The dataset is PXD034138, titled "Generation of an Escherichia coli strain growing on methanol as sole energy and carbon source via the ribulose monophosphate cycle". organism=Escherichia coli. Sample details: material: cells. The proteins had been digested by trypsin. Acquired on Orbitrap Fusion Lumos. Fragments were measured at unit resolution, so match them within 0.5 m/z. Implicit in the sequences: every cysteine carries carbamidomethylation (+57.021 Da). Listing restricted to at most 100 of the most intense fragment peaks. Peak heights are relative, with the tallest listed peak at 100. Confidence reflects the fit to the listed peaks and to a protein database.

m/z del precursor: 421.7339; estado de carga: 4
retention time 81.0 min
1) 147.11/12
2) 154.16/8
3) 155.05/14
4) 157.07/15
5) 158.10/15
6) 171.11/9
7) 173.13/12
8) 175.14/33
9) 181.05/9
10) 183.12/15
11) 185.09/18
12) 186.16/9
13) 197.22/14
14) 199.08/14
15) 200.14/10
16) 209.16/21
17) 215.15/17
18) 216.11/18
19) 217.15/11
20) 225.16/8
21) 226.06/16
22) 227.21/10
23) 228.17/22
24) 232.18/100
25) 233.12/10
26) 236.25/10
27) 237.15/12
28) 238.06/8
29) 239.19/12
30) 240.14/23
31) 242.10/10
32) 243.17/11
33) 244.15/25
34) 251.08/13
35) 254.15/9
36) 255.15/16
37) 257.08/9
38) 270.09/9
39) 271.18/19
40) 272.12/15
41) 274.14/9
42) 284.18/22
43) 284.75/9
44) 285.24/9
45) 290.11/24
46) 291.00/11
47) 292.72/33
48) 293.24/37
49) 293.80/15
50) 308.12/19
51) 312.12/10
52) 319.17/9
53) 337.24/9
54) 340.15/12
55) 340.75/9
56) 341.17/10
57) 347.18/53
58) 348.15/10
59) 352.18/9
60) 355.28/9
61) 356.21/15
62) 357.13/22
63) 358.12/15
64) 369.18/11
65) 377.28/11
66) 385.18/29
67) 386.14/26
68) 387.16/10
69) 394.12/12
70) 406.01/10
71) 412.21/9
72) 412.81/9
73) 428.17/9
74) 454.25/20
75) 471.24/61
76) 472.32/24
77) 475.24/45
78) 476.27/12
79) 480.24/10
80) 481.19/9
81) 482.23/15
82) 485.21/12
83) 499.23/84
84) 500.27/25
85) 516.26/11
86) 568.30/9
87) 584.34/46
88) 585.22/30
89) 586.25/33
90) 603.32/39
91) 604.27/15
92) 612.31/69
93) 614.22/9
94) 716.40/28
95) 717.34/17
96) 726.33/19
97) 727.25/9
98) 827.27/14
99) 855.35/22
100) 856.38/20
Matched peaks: {"y1 +R": 175.14, "y2 +G": 232.18, "y3 +D": 347.18, "y4 +K": 475.24, "y5 +Q": 603.32, "y6 +L": 716.40, "b3 +IDR": 385.18, "b4 +N": 499.23, "b5 +I": 612.31, "y1-H2O": 157.07, "y1-NH3": 158.10, "y2-NH3": 215.15, "y5-NH3": 586.25, "b4-NH3": 482.23, "a4 or y8-H2O²⁺": 471.24, "a5 or y10-H2O²⁺": 584.34, "y4+i": 476.27, "b4+i": 500.27, "y5+i": 604.27}
Peptide: IDRNILNELQKDGR 0.99
Modified residues: none; Precursor mass error: +0.1 ppm; Protein's organism: Escherichia coli; Order not shown by the fragments: I1-R3, L6-E8